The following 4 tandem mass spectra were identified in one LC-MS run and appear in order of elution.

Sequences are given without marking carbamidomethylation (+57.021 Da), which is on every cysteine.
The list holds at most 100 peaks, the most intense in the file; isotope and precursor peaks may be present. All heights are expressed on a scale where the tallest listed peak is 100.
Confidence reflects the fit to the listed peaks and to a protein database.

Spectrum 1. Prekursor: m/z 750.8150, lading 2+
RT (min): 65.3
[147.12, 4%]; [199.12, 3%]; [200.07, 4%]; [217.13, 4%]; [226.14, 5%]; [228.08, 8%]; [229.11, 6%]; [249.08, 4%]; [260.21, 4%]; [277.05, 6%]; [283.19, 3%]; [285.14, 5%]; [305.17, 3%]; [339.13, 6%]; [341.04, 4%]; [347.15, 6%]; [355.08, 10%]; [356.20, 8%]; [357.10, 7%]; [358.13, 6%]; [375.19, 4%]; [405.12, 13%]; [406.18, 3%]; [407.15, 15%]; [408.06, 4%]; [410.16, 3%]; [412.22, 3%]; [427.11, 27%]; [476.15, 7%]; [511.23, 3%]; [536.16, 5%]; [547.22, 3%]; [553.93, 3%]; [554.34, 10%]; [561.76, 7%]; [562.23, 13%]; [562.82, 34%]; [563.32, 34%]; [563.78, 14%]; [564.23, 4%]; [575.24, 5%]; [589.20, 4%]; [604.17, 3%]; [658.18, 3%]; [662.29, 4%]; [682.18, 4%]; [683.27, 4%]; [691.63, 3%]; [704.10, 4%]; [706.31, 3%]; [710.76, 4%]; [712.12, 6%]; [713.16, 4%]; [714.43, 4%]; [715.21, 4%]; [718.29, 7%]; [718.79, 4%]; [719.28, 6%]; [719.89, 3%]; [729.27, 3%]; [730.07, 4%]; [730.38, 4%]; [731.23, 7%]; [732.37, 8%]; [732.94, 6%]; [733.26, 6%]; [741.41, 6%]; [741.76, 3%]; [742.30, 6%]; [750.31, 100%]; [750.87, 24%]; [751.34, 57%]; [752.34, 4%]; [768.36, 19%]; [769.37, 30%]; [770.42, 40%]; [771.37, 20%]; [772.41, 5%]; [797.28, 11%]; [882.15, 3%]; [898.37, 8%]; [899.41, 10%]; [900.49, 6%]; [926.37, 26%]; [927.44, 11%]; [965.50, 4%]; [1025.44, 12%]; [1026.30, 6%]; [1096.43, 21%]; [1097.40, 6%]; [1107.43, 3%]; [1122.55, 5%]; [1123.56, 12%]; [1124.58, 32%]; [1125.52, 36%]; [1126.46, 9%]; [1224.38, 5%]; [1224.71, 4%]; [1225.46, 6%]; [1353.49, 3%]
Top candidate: M[Oxidation]EQAVENFNCSR, probability 90%
Ion assignments: 926.37 y7, 1096.43 y9, 405.12 b3, 1025.44 y8, 927.44 y7 13C, 797.28 y6, 476.15 b4, 277.05 b2, 1026.30 y8 13C, 1097.40 y9 13C, 575.24 b5, 536.16 y4, 683.27 y5, 249.08 a2, 965.50 b8, 1353.49 y11, 406.18 b3 13C, 741.76 precursor-18^2, 547.22 a5

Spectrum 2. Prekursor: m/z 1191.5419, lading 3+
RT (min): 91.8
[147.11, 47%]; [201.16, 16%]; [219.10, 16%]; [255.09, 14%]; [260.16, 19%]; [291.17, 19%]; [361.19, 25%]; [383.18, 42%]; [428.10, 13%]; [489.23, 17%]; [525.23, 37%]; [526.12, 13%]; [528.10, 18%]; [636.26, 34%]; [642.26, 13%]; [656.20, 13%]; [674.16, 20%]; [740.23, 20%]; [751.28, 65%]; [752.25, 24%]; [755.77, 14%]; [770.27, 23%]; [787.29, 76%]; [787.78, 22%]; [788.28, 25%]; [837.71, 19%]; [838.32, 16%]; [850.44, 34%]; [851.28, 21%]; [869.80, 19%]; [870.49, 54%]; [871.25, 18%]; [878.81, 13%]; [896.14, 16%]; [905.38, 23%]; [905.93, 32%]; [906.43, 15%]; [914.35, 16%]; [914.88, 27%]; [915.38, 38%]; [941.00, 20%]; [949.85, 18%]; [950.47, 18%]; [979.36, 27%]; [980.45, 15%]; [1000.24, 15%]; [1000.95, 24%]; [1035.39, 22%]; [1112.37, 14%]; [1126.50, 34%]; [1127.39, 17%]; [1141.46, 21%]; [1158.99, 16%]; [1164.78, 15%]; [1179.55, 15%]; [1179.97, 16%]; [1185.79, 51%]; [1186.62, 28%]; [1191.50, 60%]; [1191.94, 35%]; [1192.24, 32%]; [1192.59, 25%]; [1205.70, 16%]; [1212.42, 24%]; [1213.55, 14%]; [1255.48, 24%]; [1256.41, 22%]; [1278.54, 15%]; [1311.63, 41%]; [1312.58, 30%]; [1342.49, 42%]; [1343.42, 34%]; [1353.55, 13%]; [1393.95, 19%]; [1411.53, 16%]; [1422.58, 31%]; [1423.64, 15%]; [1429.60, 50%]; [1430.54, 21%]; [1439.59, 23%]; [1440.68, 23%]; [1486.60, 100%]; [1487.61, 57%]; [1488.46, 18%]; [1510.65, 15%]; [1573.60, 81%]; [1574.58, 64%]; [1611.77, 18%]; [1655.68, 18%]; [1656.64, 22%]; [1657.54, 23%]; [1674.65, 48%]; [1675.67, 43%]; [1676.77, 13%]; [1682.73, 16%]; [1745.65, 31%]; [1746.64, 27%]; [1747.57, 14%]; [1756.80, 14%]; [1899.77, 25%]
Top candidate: AEDTEQLKPEAVQSETAATSGSSEM[Oxidation]EVDM[Oxidation]QTLK, probability 99%
Ion assignments: 1486.60 y13, 1573.60 y14, 787.29 b7, 751.28 y6, 1574.58 y14 13C, 1487.61 y13 13C, 1185.79 precursor-18^3, 1429.60 y12, 1674.65 y15, 147.11 y1, 1675.67 y15 13C, 1342.49 y11, 1311.63 b12, 915.38 b8, 850.44 y7, 1126.50 y9, 1343.42 y11 13C, 636.26 y5, 1422.58 b13-17, 1745.65 y16, 1312.58 b12 13C, 1746.64 y16 13C, 979.36 y8, 914.88 b17^2, 1899.77 y18-18, 361.19 y3, 1000.95 b19^2, 752.25 y6 13C, 1255.48 y10, 1212.42 b11, 905.38 b17-18^2, 770.27 b7-17, 1440.68 b13 13C, 1657.54 y15-18 13C, 1439.59 b13, 1656.64 y15-18, 1256.41 y10 13C, 1141.46 b10, 851.28 y7 13C, 1430.54 y12 13C, 941.00 b18-18^2, 674.16 b6, 1393.95 y26^2, 260.16 y2, 1655.68 b15, 949.85 b18^2, 528.10 b5-18, 489.23 y4, 1127.39 y9 13C, 1411.53 b27^2 or y12-18, 201.16 b2, 1423.64 b13-17 13C, 980.45 y8 13C, 1213.55 b11 13C, 1756.80 b16, 878.81 b16^2, 656.20 b6-18 or b12^2, 1353.55 b26-17^2 or b26-18^2

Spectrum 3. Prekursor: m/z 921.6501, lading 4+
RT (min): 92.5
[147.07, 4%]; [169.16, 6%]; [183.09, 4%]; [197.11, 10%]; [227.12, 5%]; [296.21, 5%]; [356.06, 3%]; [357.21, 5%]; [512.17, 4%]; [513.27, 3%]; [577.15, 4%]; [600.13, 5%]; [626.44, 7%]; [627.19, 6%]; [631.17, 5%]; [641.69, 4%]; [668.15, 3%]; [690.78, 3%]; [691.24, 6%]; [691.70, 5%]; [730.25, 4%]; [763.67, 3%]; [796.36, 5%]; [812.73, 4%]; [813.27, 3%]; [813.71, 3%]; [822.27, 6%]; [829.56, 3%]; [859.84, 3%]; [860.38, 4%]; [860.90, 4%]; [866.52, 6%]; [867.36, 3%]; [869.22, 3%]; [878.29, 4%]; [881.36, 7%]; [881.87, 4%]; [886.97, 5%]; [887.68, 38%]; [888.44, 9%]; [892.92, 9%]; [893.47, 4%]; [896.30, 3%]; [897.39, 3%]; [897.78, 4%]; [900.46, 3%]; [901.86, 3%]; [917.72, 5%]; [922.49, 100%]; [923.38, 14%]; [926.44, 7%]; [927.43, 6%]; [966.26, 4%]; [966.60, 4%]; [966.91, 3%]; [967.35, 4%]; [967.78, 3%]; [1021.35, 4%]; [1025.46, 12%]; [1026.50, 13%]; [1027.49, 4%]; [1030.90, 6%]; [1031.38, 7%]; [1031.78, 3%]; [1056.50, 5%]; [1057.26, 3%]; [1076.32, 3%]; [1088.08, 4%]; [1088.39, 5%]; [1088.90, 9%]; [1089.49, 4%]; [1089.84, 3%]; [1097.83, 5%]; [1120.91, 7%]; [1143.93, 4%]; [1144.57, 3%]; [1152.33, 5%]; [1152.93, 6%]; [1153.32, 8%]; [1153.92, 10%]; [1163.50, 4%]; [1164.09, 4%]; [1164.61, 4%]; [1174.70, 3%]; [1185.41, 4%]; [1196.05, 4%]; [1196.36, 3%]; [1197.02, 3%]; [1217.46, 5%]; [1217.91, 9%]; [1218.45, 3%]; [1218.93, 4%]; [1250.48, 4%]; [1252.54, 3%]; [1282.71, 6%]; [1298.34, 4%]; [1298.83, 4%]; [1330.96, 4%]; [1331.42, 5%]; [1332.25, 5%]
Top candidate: VPVVKEEDEPEEEDEEEM[Oxidation]GHAETYAEYM[Oxidation]PIK, probability 99%
Ion assignments: 1025.46 b9, 197.11 b2, 626.44 b11^2, 169.16 a2, 1331.42 y11, 296.21 b3, 1332.25 y11 13C, 796.36 y6, 357.21 y3, 147.07 y1, 1088.08 y18^2, 966.26 y16^2, 690.78 b12^2, 813.27 b14^2, 901.86 y15^2

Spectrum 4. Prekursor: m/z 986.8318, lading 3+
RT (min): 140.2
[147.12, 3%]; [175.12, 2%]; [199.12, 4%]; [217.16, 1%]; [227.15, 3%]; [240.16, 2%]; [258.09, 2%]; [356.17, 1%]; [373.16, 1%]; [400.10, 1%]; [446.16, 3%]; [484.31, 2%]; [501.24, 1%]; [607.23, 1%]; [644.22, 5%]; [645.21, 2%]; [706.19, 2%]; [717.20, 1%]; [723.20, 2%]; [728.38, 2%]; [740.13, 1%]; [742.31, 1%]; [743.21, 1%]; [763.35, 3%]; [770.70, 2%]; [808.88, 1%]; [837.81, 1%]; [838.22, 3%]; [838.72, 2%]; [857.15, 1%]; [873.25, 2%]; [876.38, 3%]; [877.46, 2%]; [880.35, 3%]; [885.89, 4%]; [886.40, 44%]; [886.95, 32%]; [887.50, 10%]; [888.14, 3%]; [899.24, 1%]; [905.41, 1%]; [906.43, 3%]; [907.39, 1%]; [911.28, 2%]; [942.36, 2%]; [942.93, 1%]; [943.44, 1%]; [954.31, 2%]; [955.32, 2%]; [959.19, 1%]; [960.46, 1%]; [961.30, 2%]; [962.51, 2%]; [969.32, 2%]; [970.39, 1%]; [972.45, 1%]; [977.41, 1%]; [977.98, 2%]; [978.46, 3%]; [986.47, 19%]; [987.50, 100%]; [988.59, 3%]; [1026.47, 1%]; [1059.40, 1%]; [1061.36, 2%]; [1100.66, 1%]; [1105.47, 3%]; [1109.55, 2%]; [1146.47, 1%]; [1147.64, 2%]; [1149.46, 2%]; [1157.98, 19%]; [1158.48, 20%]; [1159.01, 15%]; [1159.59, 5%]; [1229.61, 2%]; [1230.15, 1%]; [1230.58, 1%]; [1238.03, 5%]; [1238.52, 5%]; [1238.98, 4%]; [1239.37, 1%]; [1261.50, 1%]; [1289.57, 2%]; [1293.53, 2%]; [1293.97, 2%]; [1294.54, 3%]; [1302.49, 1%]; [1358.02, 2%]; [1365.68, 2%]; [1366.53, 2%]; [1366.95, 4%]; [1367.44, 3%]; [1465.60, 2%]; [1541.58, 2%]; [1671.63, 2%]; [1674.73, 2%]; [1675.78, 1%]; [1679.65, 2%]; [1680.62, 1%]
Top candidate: LLEQCPPAQLHGPLDALTQLGNCAWR, probability 98%
Ion assignments: 1158.48 y21^2, 1238.03 y22^2, 644.22 b5, 1366.95 y24^2, 199.12 a2, 227.15 b2, 763.35 y6, 838.22 b7, 876.38 y7, 1105.47 y9, 1109.55 y20^2, 977.98 b18^2, 484.31 b4, 1289.57 y11, 645.21 b5 13C, 175.12 y1, 706.19 y5, 356.17 b3

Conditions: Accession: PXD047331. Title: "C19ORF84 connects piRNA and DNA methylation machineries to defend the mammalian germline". Species: Mus musculus. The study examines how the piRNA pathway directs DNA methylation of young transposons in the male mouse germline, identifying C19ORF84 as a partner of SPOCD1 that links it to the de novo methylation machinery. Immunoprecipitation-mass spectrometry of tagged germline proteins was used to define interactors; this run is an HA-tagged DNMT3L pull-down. Protease for the digest: trypsin. Acquisition: HCD on Orbitrap Fusion Lumos. Fragment tolerance: 0.5 m/z.